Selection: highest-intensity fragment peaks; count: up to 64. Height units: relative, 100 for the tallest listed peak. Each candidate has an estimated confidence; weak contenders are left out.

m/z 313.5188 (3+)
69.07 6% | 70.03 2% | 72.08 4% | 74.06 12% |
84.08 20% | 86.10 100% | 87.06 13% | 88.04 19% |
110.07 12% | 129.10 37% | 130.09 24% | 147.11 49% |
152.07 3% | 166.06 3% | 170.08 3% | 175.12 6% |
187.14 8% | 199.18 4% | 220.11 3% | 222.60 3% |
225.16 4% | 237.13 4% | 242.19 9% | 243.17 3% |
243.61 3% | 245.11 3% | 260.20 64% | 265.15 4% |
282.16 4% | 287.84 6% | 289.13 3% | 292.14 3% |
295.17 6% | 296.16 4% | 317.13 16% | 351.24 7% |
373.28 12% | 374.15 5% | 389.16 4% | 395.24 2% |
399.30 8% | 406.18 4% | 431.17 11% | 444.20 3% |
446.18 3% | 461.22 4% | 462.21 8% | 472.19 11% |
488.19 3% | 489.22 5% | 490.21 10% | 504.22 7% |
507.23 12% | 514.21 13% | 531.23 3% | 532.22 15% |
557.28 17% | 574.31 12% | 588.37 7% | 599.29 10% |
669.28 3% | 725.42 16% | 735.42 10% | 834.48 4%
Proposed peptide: NVHGGTILK [secure]
Modifications: none; Precursor mass error: +0.1 ppm; Intensity explained: 54%; Backbone bonds with an ion: 4 of 8; Observed mass: 937.535 Da
Fragment ions: y1 at 147.11, y1 2+ at 74.06, y2 at 260.20, y3 at 373.28, y3 2+ at 187.14, y6 at 588.37, y1-H2O at 129.10, y1-NH3 at 130.09, y2-H2O at 242.19, y2-NH3 at 243.17, a1 at 87.06, VH internal at 237.13, immonium V at 72.08, immonium K-NH3 at 84.08, immonium L/I at 86.10, immonium H at 110.07

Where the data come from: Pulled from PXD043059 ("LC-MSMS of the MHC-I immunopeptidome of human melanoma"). The sample was obtained from Homo sapiens. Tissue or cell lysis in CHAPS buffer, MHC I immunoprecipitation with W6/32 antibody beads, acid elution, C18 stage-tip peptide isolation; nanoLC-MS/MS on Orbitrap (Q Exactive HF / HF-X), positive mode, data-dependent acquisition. The workflow contained no protease digestion step.